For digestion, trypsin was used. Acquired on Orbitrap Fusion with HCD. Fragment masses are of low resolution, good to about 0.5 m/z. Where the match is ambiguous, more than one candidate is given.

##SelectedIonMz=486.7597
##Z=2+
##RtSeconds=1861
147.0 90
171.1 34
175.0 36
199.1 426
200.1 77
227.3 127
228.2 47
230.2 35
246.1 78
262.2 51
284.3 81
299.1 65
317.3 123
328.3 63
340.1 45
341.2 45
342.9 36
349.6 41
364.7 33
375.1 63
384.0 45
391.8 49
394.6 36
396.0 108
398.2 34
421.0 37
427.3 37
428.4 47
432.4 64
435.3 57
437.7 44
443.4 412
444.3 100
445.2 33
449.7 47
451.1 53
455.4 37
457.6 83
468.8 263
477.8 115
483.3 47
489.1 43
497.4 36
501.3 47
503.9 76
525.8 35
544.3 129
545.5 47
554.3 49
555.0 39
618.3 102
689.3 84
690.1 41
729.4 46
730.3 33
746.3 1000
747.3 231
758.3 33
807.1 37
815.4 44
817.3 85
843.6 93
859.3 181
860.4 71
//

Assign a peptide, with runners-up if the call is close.
ILGANEEAR
Posterior probability: 99%

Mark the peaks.
y7+ 746.3; a2+ 199.1; y7+ 13C 747.3; y8+ 859.3; b2+ 227.3; prec-H2O++ 477.8; y5+ 618.3; y6+ 689.3; b3+ 284.3; y2+ 246.1; y8+ 13C 860.4; y3+ 375.1; y6+ 13C 690.1; y1+ 175.0

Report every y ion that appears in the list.
y1, y2, y3, y5, y6, y7 and y8.

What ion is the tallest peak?
mz=746.3; ion=y7+; description=the last 7 residues (GANEEAR), charge 1+

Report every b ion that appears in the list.
b2 and b3.

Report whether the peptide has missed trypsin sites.
Count: 0.